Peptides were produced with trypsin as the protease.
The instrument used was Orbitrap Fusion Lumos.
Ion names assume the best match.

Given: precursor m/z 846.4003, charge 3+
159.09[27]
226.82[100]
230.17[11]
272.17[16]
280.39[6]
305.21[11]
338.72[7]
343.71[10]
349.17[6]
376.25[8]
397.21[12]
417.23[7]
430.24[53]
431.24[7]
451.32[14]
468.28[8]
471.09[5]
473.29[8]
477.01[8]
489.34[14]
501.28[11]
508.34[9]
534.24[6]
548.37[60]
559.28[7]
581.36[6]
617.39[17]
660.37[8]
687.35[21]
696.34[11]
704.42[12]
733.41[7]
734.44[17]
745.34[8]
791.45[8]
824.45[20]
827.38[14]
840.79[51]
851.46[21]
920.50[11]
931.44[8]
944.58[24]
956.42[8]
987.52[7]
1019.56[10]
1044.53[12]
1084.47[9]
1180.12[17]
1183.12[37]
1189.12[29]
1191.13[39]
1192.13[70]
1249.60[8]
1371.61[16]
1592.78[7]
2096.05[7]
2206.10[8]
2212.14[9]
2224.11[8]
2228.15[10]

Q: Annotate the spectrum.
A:
- 430.24: y4
- 559.28: y5 +E
- 696.34: y6 +H
- 827.38: y7 +M
- 956.42: y8 +E
- 1084.47: y9 +Q
- 1371.61: y11 +TW
- 376.25: b1 +[TMTpro]-A
- 489.34: b2 +L
- 617.39: b3 +Q
- 704.42: b4 +S
- 851.46: b5 +M[Oxidation]
- 534.24: y9-NH3^2+
- 1249.60: b8-H2O
- 159.09: immonium W
- 305.21: cleaved tag

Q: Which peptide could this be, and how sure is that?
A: [TMTpro]-ALQSM[Oxidation]WETWQEMHEPGTR, 0.99

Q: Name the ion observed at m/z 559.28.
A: The peak at m/z 559.28 belongs to y5, i.e. the last 5 residues (EPGTR), charge 1+.